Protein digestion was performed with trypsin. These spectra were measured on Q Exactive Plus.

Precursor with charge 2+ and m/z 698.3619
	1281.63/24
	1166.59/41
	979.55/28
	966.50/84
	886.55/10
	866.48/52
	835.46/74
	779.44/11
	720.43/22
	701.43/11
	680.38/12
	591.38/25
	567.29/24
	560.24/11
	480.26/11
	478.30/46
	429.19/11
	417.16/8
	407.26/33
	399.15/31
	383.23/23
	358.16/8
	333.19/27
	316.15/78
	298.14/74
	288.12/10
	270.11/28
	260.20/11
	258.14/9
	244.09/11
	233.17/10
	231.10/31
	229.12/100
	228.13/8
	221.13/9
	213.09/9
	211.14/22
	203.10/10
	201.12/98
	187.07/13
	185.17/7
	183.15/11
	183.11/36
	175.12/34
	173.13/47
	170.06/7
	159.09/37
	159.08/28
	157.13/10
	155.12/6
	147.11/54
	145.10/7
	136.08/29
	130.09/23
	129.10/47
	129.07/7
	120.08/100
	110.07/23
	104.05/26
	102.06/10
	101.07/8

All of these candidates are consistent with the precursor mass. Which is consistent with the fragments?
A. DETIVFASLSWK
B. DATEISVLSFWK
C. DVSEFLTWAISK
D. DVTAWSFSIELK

Answer: B
Matched b and y ions stand at 2 for A, 11 for B, 1 for C and 3 for D.

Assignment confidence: 99%
Assignments: 120.08 = F immonium, 147.11 = y1, 866.48 = y7, 129.10 = y1-H2O, 159.09 = W immonium, 399.15 = b4-H2O, 270.11 = b3-H2O, 159.08 = a2, 979.55 = y8, 333.19 = y2, 567.29 = y4, 130.09 = y1-NH3, 187.07 = b2, 680.38 = y5, 779.44 = y6, 480.26 = y3, 288.12 = b3, 102.06 = E immonium, 417.16 = b4